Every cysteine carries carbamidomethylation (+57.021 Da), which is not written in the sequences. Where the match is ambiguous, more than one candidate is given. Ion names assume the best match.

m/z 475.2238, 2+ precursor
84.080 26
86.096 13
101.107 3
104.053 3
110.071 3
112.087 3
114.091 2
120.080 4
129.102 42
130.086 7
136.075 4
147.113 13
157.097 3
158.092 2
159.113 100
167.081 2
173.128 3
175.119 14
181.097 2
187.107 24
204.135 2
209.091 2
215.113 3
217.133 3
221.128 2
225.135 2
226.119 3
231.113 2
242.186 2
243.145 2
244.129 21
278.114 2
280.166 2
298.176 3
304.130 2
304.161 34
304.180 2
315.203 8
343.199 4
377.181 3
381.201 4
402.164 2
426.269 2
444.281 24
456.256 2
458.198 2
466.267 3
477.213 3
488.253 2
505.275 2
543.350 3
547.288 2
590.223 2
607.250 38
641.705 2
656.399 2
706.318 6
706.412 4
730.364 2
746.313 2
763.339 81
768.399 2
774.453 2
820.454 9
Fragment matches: 175.12 y1 | 304.16 y2 | 607.25 y5 | 304.13 y5^2+ | 706.32 y6 | 763.34 y7 | 187.11 b2 | 244.13 b3 | 343.20 b4 | 158.09 y1-NH3 | 402.16 y3-NH3 | 458.20 y4-H2O | 590.22 y5-NH3 | 746.31 y7-NH3 | 226.12 b3-H2O | 159.11 a2 | 315.20 a4 | 129.10 int VG-CO | 157.10 int VG | 104.05 imm M | 112.09 imm R-NH3
Leading candidate: SVGVMGDER (confidence 99%)
Mods: none
Formula: C37H64N12O15S
Calculated monoisotopic mass: 948.4335 Da
Matched intensity: 68%
Bond coverage: 5 of 8
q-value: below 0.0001
Protein match: GMP synthase [glutamine-hydrolyzing] (guaA, A0A2D3LLC2)
Protein positions: 444-452
Taxon: Prevotella intermedia
Residues the ladder does not order: S1-V2, M5-D7

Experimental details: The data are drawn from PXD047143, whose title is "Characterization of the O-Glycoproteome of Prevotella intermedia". Species: Prevotella intermedia ATCC 25611 = DSM 20706. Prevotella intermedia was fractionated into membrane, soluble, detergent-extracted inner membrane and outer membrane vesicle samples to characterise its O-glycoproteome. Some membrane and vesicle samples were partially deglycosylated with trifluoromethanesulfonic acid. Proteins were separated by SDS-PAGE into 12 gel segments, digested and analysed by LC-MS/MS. Protease for the digest: trypsin. Tandem mass spectra were obtained on Orbitrap Fusion Lumos.